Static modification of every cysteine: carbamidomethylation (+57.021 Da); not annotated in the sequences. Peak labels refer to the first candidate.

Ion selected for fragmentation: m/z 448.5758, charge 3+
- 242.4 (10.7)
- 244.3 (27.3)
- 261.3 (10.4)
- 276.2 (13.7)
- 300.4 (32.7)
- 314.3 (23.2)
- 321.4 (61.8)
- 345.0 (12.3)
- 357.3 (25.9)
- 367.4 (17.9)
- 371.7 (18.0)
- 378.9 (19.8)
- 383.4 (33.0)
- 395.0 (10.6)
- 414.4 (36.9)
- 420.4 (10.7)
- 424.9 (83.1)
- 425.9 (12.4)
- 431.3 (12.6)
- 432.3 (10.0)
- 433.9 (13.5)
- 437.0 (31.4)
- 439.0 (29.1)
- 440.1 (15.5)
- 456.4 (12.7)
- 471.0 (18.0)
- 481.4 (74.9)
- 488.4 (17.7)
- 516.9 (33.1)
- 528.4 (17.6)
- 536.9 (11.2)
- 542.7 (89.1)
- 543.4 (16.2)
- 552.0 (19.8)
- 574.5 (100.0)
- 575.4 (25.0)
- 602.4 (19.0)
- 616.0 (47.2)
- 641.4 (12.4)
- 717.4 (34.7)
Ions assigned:
- y(2), 244.3
- y(3), 357.3
- y(4), 488.4
- y(5), 602.4
- y(6), 717.4
- y(7)^2, 395.0
- y(9)^2, 552.0
- y(10)^2, 616.0
- b(5)^2, 314.3
- b(6)^2, 371.7
- a(4), 528.4
Best candidate: LKQWADNMLPK [0.99]
Modifications: none | Calculated monoisotopic mass: 1342.7067 Da | Neutral mass: 1342.706 Da | Order taken from the database: Q3-W4, P10-K11

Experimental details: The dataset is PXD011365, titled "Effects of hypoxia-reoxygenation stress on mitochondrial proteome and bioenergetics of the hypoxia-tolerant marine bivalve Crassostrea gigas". Sample: Magallana gigas. Experimental condition: material: gill mitochondria; extract: phosphoprotein-enriched mitochondrial proteins. Enzyme used for proteolysis: trypsin. Fragment masses are of low resolution, good to about 0.5 m/z.